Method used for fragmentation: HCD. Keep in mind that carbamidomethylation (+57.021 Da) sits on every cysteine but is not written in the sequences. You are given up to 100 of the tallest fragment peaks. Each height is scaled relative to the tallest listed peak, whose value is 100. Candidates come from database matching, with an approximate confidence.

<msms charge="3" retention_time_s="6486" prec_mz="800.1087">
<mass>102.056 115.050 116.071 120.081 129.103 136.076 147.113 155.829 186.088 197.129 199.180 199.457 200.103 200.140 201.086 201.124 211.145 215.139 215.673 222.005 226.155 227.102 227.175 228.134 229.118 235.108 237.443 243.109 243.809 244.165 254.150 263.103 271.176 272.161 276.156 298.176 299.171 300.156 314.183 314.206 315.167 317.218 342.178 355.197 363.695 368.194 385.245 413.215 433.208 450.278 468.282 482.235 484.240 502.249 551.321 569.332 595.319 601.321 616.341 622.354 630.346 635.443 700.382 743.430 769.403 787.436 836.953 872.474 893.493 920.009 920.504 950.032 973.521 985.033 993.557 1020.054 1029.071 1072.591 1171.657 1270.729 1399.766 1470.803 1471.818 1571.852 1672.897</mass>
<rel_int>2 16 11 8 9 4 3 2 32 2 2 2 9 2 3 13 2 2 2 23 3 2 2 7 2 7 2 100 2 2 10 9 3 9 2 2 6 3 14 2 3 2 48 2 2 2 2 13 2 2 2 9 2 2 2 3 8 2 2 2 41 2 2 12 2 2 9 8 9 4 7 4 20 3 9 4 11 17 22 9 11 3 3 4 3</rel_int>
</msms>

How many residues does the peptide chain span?
Peptide length = 23 residues.

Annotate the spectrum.
147.113 [y1], 276.156 [y2], 630.346 [y5], 743.430 [y6], 872.474 [y7], 973.521 [y8], 1072.591 [y9], 1171.657 [y10], 1270.729 [y11], 1399.766 [y12], 700.382 [y12^2], 1470.803 [y13], 1571.852 [y14], 1672.897 [y15], 836.953 [y15^2], 893.493 [y16^2], 950.032 [y17^2], 993.557 [y18^2], 1029.071 [y19^2], 115.050 [b1], 186.088 [b2], 243.109 [b3], 342.178 [b4], 413.215 [b5], 129.103 [y1-18], 985.033 [y18-17^2], 482.235 [b6-18], 595.319 [b7-18], 314.183 [a4], 197.129 [LT-18 internal], 199.180 [LL-28 internal], 201.086 [AE internal], 201.124 [SL internal], 211.145 [IP internal], 215.139 [LT internal], 226.155 [PK internal], 227.175 [LL internal], 228.134 [AGV internal], 229.118 [EV internal], 254.150 [ASL-18 internal], 272.161 [ASL internal], 299.171 [AGVA internal], 300.156 [AEV internal], 314.206 [SLL internal], 315.167 [GVAS internal], 355.197 [PKE internal], 385.245 [ASLL internal], 468.282 [EIPK internal], 484.240 [PKEE internal], 102.056 [Imm-E], 1471.818 [y13 iso1]

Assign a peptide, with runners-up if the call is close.
(carb)-AAGVASLLTTAEVVVTEIPKEEK, 99%